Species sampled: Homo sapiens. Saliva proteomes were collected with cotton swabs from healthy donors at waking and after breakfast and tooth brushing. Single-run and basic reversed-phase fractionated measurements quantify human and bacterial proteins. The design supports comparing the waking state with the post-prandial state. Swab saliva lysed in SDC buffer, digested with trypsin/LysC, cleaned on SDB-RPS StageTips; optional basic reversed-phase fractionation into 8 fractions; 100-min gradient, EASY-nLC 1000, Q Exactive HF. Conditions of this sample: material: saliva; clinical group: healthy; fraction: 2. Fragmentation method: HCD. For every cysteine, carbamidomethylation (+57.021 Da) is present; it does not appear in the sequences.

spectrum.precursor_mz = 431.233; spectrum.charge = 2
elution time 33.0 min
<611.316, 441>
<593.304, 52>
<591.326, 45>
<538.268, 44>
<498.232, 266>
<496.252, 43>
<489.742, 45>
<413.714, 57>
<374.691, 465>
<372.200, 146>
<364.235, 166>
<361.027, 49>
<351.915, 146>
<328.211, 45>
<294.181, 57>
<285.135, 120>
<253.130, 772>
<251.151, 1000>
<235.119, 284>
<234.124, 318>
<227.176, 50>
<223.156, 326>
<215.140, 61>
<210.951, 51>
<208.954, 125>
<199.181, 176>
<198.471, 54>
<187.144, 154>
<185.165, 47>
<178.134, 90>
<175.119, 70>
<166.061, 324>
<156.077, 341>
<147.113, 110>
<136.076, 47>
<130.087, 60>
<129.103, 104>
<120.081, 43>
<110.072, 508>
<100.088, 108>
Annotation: 156.077: y1 +H, 253.130: y2 +P, 498.232: y5 +GST, 611.316: y6 +L, 374.691: y7++ +H, 251.151: b2 +LH, 364.235: b3 +L, 235.119: y2-H2O, 593.304: y6-H2O, 591.326: b6-H2O, 223.156: a2, 110.072: imm. H
Ranking:
* LHLGSTPH, probability 99%
Modified residues: none | Backbone bonds with an ion: 5 of 7 | Source protein: Vacuolar protein sorting-associated protein 4A (VPS4A, Q9UN37) | Protein positions: 305-312 | Species: Homo sapiens | Neutral mass: 860.451 Da | Order taken from the database: G4-T6